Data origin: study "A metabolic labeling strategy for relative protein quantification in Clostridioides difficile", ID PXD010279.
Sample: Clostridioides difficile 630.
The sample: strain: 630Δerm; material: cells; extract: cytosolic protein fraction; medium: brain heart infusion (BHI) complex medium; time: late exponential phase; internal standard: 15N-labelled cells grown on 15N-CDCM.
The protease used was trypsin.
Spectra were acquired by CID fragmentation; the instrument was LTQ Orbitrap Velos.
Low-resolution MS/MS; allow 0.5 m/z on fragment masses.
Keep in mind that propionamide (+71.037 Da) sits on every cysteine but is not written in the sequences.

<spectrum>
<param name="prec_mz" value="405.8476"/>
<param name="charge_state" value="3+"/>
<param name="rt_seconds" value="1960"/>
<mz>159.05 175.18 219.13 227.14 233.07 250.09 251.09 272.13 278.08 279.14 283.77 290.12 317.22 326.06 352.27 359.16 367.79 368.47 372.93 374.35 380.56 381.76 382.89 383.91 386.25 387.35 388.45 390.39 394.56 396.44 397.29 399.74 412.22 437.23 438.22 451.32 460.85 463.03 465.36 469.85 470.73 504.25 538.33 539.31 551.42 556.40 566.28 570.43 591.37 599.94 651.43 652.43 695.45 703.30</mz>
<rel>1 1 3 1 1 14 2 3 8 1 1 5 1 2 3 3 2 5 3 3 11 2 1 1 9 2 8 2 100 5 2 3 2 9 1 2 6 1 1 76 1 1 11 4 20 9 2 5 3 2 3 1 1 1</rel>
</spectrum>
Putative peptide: NYDKEEFDR [very strong]
Precursor mass error: +0.5 ppm; Backbone bonds with an ion: 5 of 8; Taxon: Clostridioides difficile; Order taken from the database: D3-E5, D8-R9
Identified fragments:
m/z 219.13: y3 2+
m/z 250.09: a2
m/z 272.13: y2-H2O
m/z 278.08: b2
m/z 290.12: y2
m/z 390.39: b6 2+
m/z 437.23: y3
m/z 438.22: y3 13C
m/z 469.85: y7 2+
m/z 551.42: y8 2+
m/z 566.28: y4